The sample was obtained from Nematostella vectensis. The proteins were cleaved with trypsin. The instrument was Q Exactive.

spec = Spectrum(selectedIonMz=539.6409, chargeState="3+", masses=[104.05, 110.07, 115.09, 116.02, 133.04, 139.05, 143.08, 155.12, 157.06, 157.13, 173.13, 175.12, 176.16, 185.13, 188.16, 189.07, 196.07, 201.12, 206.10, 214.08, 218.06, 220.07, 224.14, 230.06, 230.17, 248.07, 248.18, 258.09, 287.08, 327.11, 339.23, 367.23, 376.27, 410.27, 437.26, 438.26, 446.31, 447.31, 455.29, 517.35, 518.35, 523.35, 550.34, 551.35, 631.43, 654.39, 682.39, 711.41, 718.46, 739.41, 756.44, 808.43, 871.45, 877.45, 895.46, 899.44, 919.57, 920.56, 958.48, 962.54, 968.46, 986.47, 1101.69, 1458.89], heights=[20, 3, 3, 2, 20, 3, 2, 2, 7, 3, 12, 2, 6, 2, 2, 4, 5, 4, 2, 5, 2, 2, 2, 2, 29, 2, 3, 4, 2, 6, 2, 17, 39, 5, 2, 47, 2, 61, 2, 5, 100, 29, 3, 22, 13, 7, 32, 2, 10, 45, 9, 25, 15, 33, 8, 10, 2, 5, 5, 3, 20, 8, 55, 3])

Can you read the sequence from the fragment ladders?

In neutral form, the 3+ precursor at m/z 539.6409 has a mass of 1615.901 Da.

Stepping through the y ions from the C-terminus, beginning from water plus a proton (19.018):
y1 376.27: +357.25 = K(+229.16)
y2 447.31: +71.04 = A
y3 518.35: +71.04 = A
y4 631.43: +113.08 = L/I
y5 718.46: +87.03 = S
The whole peptide (MH+) lies 898.45 above the last y ion, matching an open gap

Reading from the N-terminal end, the b series starts at a proton (1.007):
b1 367.23: +366.22 = H with the terminal +229.16
b2 438.26: +71.03 = A
b3 551.35: +113.09 = L/I
b4 682.39: +131.04 = M
b5 739.41: +57.02 = G
b6 899.44: +160.03 = C(+57.02)
b7 986.47: +87.03 = S

We match the spectrum to (tmt)-HALMGC(cam)SIAAK(tmt), calculated mass 1615.894 Da. The steps do not tell L from I, so the letters chosen there are not shown by the ladders.

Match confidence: very strong, 99%
What each peak is:
104.05	imm M
110.07	imm H
115.09	int(AA-CO)
133.04	imm C(cam)
143.08	int(AA)
157.13	int(AL-CO)
173.13	int(SI-CO)
185.13	int(AL)
189.07	int(MG)
201.12	int(SI)
218.06	int(GC(cam))
220.07	int(C(cam)S-CO)
230.06	int(C(cam)S-H2O)
230.17	tag ion
248.07	int(C(cam)S)
339.23	a1
367.23	b1
376.27	y1
410.27	a2
438.26	b2
447.31	y2
518.35	y3
523.35	a3
551.35	b3
631.43	y4
654.39	a4
682.39	b4
711.41	a5
718.46	y5
739.41	b5
871.45	a6
899.44	b6
958.48	a7
968.46	b7-H2O
986.47	b7